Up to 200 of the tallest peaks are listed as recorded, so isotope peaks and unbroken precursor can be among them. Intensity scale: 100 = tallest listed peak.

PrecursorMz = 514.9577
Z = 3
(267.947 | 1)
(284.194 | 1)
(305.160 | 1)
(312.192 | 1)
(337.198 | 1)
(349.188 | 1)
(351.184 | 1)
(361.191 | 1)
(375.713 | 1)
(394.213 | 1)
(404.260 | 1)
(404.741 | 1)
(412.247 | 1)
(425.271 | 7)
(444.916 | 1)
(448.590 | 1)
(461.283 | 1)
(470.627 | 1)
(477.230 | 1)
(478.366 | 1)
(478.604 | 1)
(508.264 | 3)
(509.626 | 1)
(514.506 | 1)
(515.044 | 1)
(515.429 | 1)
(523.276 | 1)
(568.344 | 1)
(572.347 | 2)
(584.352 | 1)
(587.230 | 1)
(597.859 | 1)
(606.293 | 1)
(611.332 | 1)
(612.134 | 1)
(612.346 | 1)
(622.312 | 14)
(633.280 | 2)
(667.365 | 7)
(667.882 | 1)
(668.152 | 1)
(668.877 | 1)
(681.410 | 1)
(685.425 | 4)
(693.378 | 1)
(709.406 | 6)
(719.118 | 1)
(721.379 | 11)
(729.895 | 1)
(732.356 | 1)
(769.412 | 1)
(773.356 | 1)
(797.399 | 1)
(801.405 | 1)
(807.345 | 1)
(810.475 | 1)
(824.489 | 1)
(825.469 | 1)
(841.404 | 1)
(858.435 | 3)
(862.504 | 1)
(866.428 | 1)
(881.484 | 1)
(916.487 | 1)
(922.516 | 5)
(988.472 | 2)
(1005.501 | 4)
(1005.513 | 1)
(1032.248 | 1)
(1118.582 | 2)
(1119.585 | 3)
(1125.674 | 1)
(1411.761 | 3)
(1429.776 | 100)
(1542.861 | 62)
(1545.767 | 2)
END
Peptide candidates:
- LPK[hydroxyisobutyryl]IFHVNWFR, 0.80
- anything else, 0.20
Precursor neutral mass: 1541.851 Da
Labelled peaks: 284.194 (internal PK[hydroxyisobutyryl]-CO), 305.160 (y2-NH3), 312.192 (internal PK[hydroxyisobutyryl]), 361.191 (y5^2), 425.271 (b3), 461.283 (b7^2), 508.264 (y3), 611.332 (b9^2), 612.346 (internal K[hydroxyisobutyryl]IFH), 622.312 (y4), 685.425 (b5), 721.379 (y5), 841.404 (y6-NH3), 858.435 (y6), 988.472 (y7-NH3), 1005.501 (y7), 1118.582 (y8), 1429.776 (y10), 1542.861 (p)

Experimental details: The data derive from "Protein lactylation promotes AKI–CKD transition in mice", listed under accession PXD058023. Sample species: Mus musculus. Sample conditions: material: kidney. The proteins had been digested by trypsin. Spectra were acquired on timsTOF Pro. The peak lists were processed by MaxQuant, which moves fragments of known charge to their 1+ m/z.